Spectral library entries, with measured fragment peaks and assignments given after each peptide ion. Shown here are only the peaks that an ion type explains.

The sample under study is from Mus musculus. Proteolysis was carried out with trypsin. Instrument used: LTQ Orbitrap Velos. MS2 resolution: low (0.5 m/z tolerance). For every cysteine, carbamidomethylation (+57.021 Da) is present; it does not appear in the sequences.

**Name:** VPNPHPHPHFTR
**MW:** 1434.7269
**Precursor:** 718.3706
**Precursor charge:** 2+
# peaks
peak(276.2, 1) = y2
peak(293.3, 2) = b3-18
peak(423.4, 2) = y3
peak(446.4, 8) = y7^2
peak(517.2, 10) = a5
peak(545.3, 9) = b5
peak(563.4, 29) = y9^2
peak(657.4, 44) = y5
peak(669.1, 39) = y11^2
peak(779.5, 12) = b7
peak(780.5, 6) = b7 M+1
peak(794.6, 12) = y6
peak(891.5, 100) = y7
peak(892.5, 42) = y7 M+1
peak(1013.7, 5) = b9
peak(1028.7, 5) = y8
peak(1029.7, 2) = y8 M+1
peak(1125.8, 12) = y9
peak(1126.6, 7) = y9 M+1
peak(1160.7, 2) = b10
peak(1239.7, 6) = y10
peak(1240.6, 3) = y10 M+1
peak(1243.7, 1) = b11-18
Match confidence: secure

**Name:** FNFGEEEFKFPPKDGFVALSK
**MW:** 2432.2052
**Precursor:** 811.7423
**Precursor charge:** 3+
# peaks
peak(262.3, 6) = b2
peak(347.1, 5) = y3
peak(580.0, 42) = y11^2
peak(629.3, 8) = b10-18^2
peak(653.7, 9) = y12^2
peak(721.5, 10) = y7
peak(725.0, 39) = y19^3
peak(762.8, 32) = y20^3
peak(836.6, 16) = y8
peak(855.6, 13) = y15^2
peak(920.3, 24) = y16^2
peak(946.6, 17) = y9-18
peak(1013.4, 66) = y18^2
peak(1061.7, 12) = y10
peak(1077.6, 9) = y19-18^2
peak(1086.8, 100) = y19^2
peak(1158.8, 17) = y11
peak(1159.8, 13) = y11 M+1
peak(1275.5, 7) = b10
peak(1305.8, 6) = y12
Match confidence: secure

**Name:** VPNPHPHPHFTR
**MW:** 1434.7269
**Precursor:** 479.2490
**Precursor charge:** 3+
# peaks
peak(175.1, 3) = y1
peak(197.2, 2) = b2
peak(212.1, 6) = y3^2
peak(329.3, 9) = y5^2
peak(343.7, 9) = y8^3
peak(446.5, 100) = y7^2 or y11^3
peak(514.9, 11) = y8^2
peak(563.4, 52) = y9^2
peak(620.6, 13) = y10^2
peak(657.3, 8) = y5
peak(669.1, 19) = y11^2
peak(794.5, 3) = y6
peak(891.6, 6) = y7
peak(892.5, 2) = y7 M+1
Match confidence: secure